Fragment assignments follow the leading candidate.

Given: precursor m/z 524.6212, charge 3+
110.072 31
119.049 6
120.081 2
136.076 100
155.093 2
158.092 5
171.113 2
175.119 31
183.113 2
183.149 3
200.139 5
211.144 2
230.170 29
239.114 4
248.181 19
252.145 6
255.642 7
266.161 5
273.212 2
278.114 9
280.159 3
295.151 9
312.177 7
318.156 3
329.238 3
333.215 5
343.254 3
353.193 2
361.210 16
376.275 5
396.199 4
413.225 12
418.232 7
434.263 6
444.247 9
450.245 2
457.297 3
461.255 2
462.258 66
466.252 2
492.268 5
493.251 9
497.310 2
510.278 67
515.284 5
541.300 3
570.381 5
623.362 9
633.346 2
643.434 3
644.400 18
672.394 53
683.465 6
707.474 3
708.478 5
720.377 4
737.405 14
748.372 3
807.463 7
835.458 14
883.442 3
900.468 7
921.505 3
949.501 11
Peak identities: y1 175.119 | y2 312.177 | y3 413.225 | y4 510.278 | y4++ 255.642 | y5 623.362 | y6 737.405 | y7 900.468 | b1 361.210 | b2 462.258 | b4 672.394 | b5 835.458 | b6 949.501 | y1-NH3 158.092 | y2-NH3 295.151 | y3-NH3 396.199 | y4-H2O 492.268 | y4-NH3 493.251 | y6-NH3 720.377 | y7-NH3 883.442 | b2-H2O 444.247 | b3-H2O 541.300 | a1 333.215 | a2 434.263 | a4 644.400 | a5 807.463 | a6 921.505 | internal PL-CO 183.149 | internal PL 211.144 | internal TH 239.114 | internal YN 278.114 | immonium H 110.072 | immonium Y 136.076 | whole tag 230.170
Shortlist:
1. [TMT6plex]-MTPLYNLPTHR - 99%
Molecular formula: C68[13C]4H115N18[15N]O18S | Calculated mass: 1570.8493 Da | Mass error: -4.8 ppm | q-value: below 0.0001 | Protein match: Ryanodine receptor 1 (RYR1, A0A3Q2ID92) | Location: 3639-3649 | Species: Equus caballus | Residues the ladder does not order: P3-L4

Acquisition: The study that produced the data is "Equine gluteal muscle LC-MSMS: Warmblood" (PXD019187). Species: Equus caballus. Recorded for this sample: strain: Warmblood; material: gluteus medius muscle; mixed groups: myofibrillar myopathy and control horses in one TMT10 set; extract: RIPA buffer protein extract, tryptic peptides. Proteins were cut into peptides with trypsin. For these measurements the instrument was Q Exactive HF.